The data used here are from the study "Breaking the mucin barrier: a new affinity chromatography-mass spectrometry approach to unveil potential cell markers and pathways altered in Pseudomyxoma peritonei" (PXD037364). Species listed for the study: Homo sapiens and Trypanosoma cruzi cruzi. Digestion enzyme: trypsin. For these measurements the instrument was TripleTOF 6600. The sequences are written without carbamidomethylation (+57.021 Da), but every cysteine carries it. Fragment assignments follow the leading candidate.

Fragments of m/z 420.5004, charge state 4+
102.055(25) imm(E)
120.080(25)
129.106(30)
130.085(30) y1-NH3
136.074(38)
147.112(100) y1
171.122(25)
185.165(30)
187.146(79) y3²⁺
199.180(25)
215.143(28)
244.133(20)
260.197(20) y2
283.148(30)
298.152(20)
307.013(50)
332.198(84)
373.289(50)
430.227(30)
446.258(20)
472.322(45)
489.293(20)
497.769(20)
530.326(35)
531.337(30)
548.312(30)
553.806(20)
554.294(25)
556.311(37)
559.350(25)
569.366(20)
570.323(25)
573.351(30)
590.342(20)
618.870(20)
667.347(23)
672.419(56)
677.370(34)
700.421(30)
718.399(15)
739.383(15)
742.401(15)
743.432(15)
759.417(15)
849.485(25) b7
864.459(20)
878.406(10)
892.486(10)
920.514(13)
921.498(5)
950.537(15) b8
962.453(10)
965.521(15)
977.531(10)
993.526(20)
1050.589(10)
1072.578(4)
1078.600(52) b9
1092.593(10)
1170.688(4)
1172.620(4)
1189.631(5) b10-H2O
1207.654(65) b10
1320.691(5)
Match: TLIVRHETQEVLIK (0.99)
Modified residues: none
Error: -3.1 ppm
Intensity explained: 25%
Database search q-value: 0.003
Organism: Homo sapiens
Measured neutral mass: 1677.972 Da
Residues the ladder does not order: T1-E7